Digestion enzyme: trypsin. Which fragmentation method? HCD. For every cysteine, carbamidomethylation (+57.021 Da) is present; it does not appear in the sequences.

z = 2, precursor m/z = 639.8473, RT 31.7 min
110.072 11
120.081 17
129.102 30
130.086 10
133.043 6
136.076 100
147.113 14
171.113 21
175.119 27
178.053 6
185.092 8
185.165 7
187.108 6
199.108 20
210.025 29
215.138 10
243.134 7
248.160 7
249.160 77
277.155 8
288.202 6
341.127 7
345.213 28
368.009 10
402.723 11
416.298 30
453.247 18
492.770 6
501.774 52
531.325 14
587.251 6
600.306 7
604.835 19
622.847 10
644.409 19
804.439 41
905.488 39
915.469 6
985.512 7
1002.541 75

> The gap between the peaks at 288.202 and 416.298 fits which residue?
Difference 128.096, in line with lysine (K) (residue mass 128.095).

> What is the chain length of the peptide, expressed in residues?
10 residues in total.

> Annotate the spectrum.
- 133.043: imm(C(cam))
- 136.076: imm(Y)
- 171.113: internal PT-CO
- 175.119: y_1
- 199.108: internal PT
- 249.160: a_2
- 277.155: b_2
- 288.202: y_2
- 402.723: y_6(2+)
- 416.298: y_3
- 453.247: y_7(2+)
- 492.770: y_8-H2O(2+)
- 501.774: y_8(2+)
- 531.325: y_4
- 587.251: internal PTCLD
- 644.409: y_5
- 804.439: y_6
- 905.488: y_7
- 985.512: y_8-NH3
- 1002.541: y_8

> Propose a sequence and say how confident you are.
YLPTCLDKLR, probability 99%

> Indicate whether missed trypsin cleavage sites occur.
The missed-cleavage count is 1, with no cut after K8.

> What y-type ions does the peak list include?
y1, y2, y3, y4, y5, y6, y7 and y8.

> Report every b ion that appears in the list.
b2.

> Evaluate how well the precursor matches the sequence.
The calculated value is m/z 639.8474, and the resulting error is -0.1 ppm.